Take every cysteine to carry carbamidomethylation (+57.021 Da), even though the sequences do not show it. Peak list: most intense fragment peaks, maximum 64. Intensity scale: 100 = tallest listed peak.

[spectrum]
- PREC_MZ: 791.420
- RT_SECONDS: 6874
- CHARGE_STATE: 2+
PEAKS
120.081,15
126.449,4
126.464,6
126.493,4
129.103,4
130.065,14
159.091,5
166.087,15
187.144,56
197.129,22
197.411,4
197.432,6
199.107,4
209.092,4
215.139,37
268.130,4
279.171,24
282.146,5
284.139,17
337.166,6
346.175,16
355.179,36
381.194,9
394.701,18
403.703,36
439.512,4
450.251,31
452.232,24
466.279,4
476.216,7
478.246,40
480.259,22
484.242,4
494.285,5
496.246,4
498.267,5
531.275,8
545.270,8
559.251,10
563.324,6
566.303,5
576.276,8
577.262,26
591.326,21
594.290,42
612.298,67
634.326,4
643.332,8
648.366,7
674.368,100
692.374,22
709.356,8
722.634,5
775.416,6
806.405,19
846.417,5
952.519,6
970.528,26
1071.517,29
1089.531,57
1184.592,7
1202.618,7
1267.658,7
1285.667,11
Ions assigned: 120.081 imm(F), 159.091 imm(W), 166.087 y1, 209.092 b2-NH3, 279.171 y2, 282.146 int(PSP), 381.194 int(PPW), 478.246 int(PPPW), 484.242 int(PSPTT), 591.326 int(PPPWL), 594.290 b6-H2O, 612.298 b6, 692.374 int(PPPWLT), 709.356 b7, 806.405 b8, 952.519 y8-H2O, 970.528 y8, 1071.517 b10-H2O, 1089.531 b10, 1202.618 b11, 1285.667 b12-H2O
Suggested sequence: QPSPTTPPPWLTLF
Est. probability: 99%
Molecular formula: C77H112N16O20
Monoisotopic mass: 1580.8239 Da
Explained intensity: 41%
Cleavages seen: 7 of 13
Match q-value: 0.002
Source protein: Pyridoxamine 5'-phosphate oxidase Alr4036 family FMN-binding domain-containing protein (SMACR_01683, A0A8S9A4L1)
Location: 105-118
Organism: Sordaria macrospora
Observed mass: 1580.825 Da
Order taken from the database: Q1-T6, P9-W10

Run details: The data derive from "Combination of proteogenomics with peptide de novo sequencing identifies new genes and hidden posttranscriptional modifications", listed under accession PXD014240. The biological source of the sample is Sordaria macrospora. Sample conditions: strain: R19027 (wild type); genotype: wild type; genome: PRJNA391581; material: mycelium; time: 7 days; medium: BMM liquid medium; method: trypsin digestion, pH 8. Proteolysis was carried out with trypsin.